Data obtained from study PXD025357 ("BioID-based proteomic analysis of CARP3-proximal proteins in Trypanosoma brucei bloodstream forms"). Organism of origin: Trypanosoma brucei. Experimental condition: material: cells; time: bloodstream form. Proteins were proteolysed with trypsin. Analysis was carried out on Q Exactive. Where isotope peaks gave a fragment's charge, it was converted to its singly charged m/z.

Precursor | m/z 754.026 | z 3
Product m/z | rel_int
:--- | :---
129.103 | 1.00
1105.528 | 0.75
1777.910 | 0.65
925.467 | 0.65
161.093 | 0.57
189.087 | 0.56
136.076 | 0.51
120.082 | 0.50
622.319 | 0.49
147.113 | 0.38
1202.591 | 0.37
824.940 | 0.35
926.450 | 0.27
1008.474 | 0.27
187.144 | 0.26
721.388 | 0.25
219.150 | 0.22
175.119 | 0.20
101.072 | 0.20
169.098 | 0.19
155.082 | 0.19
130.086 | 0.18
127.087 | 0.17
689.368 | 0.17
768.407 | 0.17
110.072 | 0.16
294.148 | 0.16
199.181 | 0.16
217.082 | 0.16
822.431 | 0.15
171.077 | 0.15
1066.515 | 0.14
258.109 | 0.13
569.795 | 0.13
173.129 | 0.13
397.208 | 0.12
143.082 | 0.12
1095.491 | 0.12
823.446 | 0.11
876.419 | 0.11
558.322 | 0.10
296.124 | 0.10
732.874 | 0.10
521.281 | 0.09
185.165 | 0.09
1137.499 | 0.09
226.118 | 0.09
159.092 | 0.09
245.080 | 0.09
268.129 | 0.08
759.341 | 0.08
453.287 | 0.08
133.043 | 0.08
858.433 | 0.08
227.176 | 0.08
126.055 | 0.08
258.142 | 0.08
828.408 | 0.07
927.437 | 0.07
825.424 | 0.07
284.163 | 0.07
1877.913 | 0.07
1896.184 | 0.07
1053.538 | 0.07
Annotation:
129.103	y1-18
161.093	a2
189.087	b2
120.082	imm. F
622.319	y5
147.113	y1
721.388	y6
130.086	y1-17
294.148	y2
822.431	y7
171.077	b2-18
1066.515	y9
258.109	b3-18
1095.491	b11
558.322	y5-64
521.281	y4
927.437	b18^2
Possible identities: {"TSSGDFDKTVGVDETVTNLM(ox)K": "99%"}
Elemental formula: C94H154N24O38S
Calculated monoisotopic mass: 2259.0577 Da
Intensity explained: 37%
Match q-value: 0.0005
From protein: protein disulfide-isomerase (Tb07.27M11.560, Q57WS0)
Taxon: Trypanosoma brucei
Measured neutral mass: 2259.056 Da
Order not shown by the fragments: T1-S2, S3-G11, D13-E14